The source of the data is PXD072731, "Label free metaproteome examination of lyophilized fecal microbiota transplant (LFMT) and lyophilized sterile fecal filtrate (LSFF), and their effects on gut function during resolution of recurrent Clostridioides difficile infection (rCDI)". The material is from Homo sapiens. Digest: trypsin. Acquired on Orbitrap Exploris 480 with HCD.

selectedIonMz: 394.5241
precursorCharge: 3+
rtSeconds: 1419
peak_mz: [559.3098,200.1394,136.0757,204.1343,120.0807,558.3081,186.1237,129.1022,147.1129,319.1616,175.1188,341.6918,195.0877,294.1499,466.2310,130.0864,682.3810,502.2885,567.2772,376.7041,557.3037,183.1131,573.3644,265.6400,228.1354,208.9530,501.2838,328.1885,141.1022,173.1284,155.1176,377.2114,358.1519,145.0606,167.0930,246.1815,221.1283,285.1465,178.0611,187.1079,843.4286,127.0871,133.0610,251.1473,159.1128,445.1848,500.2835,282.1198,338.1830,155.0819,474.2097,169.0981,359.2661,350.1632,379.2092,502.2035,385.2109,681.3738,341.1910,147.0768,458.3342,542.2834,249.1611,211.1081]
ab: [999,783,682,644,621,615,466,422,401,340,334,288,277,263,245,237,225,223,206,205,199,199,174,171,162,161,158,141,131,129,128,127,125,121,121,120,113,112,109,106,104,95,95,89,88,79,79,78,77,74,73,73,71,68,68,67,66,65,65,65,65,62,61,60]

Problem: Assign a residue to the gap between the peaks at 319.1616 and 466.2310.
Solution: The match is phenylalanine (F): gap 147.0694, residue mass 147.0684.

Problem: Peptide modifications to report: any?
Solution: No modifications to list.

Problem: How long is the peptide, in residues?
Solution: Peptide length = 11 residues.

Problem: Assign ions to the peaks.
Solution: [(120.0807, "imm F"), (129.1022, "y1-H2O"), (130.0864, "y1-NH3"), (136.0757, "imm Y"), (145.0606, "b2"), (147.1129, "y1"), (186.1237, "y2-H2O"), (187.1079, "y2-NH3"), (204.1343, "y2"), (282.1198, "SGH internal"), (319.1616, "y3"), (358.1519, "GHY internal"), (445.1848, "SGHY internal"), (466.2310, "y4"), (474.2097, "a5"), (502.2035, "b5"), (567.2772, "y5"), (843.4286, "y7")]

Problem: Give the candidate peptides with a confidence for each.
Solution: GSGHYITFDGK [near certain, 99%]

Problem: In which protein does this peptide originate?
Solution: Mucin-2 (MUC2, Q02817), residues 864 to 874.

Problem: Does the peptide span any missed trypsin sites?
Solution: No, none.